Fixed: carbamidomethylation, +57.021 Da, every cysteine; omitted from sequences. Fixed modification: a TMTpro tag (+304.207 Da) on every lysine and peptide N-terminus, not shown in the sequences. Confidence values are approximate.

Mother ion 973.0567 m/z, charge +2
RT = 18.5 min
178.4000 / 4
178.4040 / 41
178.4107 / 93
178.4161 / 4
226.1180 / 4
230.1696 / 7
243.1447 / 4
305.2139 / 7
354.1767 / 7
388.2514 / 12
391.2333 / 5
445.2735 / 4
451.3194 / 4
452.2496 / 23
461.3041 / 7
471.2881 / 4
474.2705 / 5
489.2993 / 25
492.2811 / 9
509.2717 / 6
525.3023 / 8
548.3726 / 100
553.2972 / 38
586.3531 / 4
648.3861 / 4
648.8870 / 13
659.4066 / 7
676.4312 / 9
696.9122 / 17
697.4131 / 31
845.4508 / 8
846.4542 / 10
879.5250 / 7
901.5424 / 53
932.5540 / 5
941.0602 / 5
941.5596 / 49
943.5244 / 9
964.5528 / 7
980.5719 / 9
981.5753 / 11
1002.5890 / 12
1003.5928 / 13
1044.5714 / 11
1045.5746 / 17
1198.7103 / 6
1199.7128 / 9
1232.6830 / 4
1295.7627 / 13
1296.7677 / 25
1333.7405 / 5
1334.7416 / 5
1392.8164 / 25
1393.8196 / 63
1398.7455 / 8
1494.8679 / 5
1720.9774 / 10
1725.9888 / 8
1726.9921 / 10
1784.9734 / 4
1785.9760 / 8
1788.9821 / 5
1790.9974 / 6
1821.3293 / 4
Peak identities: intact tag 305.2139, int(PQQ) 354.1767, int(PPPV) 391.2333, y1 451.3194, b1 452.2496, b2-64 489.2993, int(PPPVT) 492.2811, a2 525.3023, y2 548.3726, b2 553.2972, b3-64 586.3531, y9^2+ 648.3861, y3-17 659.4066, y3 676.4312, y10^2+ 696.9122, b6-64 879.5250, y5 901.5424, precursor-64^2+ 941.0602, b6 943.5244, b7-64 980.5719, y6 1002.5890, y6 13C 1003.5928, b7 1044.5714, y8 1198.7103, y9 1295.7627, b10-64 1333.7405, b10-64 13C 1334.7416, y10 1392.8164
Likeliest peptide: M[Oxidation]TPPPVTPQQPK - firm, 99%
Theoretical neutral mass: 1944.1000 Da
Intensity explained: 46%
Protein: RNA-binding protein 33 (RBM33, Q96EV2)
Position in protein: 372-383
Protein's organism: Homo sapiens
Observed mass: 1944.099 Da
Specificity: one end was not made by the enzyme

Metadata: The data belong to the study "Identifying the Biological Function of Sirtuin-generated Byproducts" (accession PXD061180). The sample was taken from Homo sapiens. The sample: strain: HCT116; material: cell lysate; extract: soluble fraction after 48-58 °C heat gradient; multiplexed treatments: water control, O-acetyl-ADP-ribose, ADP-ribose, nicotinamide, NAD, AMP (1 mM each). Digest: trypsin. Recorded with HCD fragmentation (instrument: Orbitrap Fusion Lumos).